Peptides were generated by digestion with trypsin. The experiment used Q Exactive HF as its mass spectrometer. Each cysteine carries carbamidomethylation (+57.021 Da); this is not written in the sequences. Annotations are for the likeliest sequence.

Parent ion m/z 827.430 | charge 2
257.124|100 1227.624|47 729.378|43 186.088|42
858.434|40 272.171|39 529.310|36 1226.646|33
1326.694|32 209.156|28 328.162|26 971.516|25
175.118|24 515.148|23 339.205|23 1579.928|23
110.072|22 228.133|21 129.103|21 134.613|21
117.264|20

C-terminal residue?
Residue: arginine (R).

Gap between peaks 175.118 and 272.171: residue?
It works out to 97.053, which fits proline (P) (residue mass 97.053).

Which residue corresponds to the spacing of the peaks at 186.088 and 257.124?
Difference 71.036, in line with alanine (A) (residue mass 71.037).

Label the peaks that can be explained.
175.118,y1
272.171,y2
529.310,y5
729.378,y7
858.434,y8
971.516,y9
1227.624,y11
1326.694,y12
186.088,b2
257.124,b3
328.162,b4
228.133,internal VQ

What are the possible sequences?
GQAAVQQLQ(+0.98)AEGLSPR
Probability correct: 0.99

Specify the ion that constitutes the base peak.
m/z 257.124 represents b3, namely the first 3 residues (GQA), charge 1+.

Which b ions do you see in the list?
b2, b3 and b4.

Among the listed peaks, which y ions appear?
y1, y2, y5, y7, y8, y9, y11 and y12.